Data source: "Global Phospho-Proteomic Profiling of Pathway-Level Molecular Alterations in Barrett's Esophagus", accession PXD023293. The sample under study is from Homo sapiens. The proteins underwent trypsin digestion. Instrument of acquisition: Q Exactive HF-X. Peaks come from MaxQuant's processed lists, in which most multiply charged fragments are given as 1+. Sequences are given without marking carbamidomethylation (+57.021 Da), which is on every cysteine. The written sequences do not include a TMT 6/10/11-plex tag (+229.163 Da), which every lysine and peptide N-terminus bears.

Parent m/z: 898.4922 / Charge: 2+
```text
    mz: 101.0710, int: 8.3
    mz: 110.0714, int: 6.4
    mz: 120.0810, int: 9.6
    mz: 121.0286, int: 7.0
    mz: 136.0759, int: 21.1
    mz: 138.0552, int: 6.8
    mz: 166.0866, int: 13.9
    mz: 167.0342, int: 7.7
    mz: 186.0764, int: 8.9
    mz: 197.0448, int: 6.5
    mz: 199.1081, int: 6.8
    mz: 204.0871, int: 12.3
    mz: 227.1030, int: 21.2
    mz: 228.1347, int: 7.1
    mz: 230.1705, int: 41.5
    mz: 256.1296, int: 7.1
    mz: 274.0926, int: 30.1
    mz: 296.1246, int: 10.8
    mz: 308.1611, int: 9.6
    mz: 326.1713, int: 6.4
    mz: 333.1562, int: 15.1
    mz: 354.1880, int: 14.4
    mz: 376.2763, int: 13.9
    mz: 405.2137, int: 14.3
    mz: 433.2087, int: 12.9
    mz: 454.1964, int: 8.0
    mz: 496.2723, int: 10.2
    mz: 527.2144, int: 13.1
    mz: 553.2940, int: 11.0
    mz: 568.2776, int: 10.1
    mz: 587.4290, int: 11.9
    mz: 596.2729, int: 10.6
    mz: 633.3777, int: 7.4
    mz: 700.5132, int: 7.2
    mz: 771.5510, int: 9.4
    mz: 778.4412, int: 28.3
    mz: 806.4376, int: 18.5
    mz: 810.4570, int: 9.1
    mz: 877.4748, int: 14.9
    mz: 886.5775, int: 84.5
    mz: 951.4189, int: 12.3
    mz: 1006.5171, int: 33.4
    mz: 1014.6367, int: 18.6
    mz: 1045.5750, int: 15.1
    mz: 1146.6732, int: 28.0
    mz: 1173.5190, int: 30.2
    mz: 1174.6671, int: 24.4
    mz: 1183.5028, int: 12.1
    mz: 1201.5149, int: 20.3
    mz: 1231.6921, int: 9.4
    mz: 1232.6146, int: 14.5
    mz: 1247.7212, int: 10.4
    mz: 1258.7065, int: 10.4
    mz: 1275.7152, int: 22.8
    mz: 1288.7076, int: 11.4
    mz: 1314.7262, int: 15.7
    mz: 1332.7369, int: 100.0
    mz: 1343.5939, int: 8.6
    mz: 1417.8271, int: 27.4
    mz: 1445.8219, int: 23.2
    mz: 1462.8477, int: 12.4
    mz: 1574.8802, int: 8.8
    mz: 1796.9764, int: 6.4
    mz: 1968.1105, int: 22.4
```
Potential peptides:
1) KLADQCTGLQGF	99%
Calculated mass: 1794.9704 Da
Precursor error: -0.3 ppm
Observed mass: 1794.970 Da
Specificity: one end was not made by the enzyme
Annotated peaks: {"Imm-Q": 101.0710, "Imm-F": 120.0810, "y1": 166.0866, "whole tag": 230.1705, "y3-H2O": 333.1562, "b1": 587.4290, "b2": 700.5132, "b3": 771.5510, "b10-H2O^2": 778.4412, "b4": 886.5775, "b5": 1014.6367, "a6": 1146.6732, "b6": 1174.6671, "a7": 1247.7212, "b7": 1275.7152, "b8-H2O": 1314.7262, "b8": 1332.7369, "a9": 1417.8271, "b9": 1445.8219}